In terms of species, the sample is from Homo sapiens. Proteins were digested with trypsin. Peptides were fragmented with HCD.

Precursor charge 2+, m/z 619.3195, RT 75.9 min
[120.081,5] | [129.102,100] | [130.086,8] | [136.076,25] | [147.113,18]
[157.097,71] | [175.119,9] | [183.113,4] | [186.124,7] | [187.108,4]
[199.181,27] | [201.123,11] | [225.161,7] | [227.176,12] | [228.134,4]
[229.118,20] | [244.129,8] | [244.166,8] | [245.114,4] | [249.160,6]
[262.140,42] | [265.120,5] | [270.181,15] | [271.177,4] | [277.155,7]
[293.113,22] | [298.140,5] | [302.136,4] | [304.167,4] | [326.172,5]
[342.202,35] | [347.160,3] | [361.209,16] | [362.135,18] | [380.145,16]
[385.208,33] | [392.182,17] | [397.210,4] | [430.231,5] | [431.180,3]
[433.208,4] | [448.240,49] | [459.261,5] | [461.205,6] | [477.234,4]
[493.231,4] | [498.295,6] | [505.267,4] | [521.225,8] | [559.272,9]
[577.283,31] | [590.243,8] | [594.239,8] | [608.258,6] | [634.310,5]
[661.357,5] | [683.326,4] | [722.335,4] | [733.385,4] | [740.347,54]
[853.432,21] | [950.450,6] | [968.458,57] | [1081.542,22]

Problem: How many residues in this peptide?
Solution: 10 amino acid residues.

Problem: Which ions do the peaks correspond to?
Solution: 147.113 -> y1 +K; 262.140 -> y2 +D; 361.209 -> y3 +V; 448.240 -> y4 +S; 577.283 -> y5 +E; 740.347 -> y6 +Y; 853.432 -> y7 +L; 968.458 -> y8 +D; 1081.542 -> y9 +L; 157.097 -> b1 +(+43.01)-L; 270.181 -> b2 +L; 385.208 -> b3 +D; 498.295 -> b4 +L; 661.357 -> b5 +Y; 130.086 -> y1-NH3; 244.129 -> y2-H2O; 245.114 -> y2-NH3; 430.231 -> y4-H2O; 559.272 -> y5-H2O; 722.335 -> y6-H2O; 950.450 -> y8-H2O; 129.102 -> a1; 187.108 -> internal SV; 201.123 -> internal LD-CO; 229.118 -> internal LD; 249.160 -> internal LY-CO; 265.120 -> internal YE-CO; 277.155 -> internal LY; 293.113 -> internal YE; 302.136 -> internal SVD; 342.202 -> internal LDL; 362.135 -> internal YES-H2O; 380.145 -> internal YES; 392.182 -> internal DLY; 431.180 -> internal ESVD; 493.231 -> internal LYES; 505.267 -> internal LDLY; 521.225 -> internal DLYE; 136.076 -> imm Y

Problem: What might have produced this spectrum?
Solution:
1. (+43.01)-LLDLYESVDK	confident

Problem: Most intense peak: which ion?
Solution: m/z 129.102 represents a1, namely the first residue (L), charge 1+, minus CO.

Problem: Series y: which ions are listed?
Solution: y1, y2, y3, y4, y5, y6, y7, y8 and y9.

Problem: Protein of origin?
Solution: Superkiller complex protein 3 (SKIC3, Q6PGP7), residues 103 to 112.

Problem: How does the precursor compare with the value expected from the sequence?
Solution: The calculated m/z equals 619.3192; accordingly, the error equals +0.5 ppm.